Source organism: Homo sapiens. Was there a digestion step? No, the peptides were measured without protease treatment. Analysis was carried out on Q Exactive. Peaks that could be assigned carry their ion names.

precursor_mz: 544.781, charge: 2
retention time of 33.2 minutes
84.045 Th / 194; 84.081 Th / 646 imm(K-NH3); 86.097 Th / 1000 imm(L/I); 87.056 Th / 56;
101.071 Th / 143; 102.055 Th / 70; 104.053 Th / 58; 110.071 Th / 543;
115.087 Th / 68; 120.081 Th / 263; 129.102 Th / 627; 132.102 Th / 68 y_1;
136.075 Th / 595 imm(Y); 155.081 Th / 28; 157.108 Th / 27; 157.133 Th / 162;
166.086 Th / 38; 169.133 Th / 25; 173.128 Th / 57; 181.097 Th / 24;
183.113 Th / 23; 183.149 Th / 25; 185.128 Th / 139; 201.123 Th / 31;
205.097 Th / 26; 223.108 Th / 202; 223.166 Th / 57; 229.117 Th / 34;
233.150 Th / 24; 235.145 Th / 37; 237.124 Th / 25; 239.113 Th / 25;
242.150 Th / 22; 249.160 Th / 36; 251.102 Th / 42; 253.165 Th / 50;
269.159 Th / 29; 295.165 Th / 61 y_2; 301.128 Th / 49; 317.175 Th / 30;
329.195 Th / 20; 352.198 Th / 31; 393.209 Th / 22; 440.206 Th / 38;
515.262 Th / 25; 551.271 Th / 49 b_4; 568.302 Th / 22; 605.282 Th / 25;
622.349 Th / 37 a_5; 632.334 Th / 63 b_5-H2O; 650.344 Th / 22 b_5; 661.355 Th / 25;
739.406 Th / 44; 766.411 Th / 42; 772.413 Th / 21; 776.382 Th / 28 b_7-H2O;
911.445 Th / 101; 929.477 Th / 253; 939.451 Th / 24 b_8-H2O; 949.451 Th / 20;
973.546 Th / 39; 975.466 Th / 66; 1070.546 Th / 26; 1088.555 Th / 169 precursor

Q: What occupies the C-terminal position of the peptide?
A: Leucine or isoleucine, i.e. L/I.

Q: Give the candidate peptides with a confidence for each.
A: RYCKVGSYL (0.99)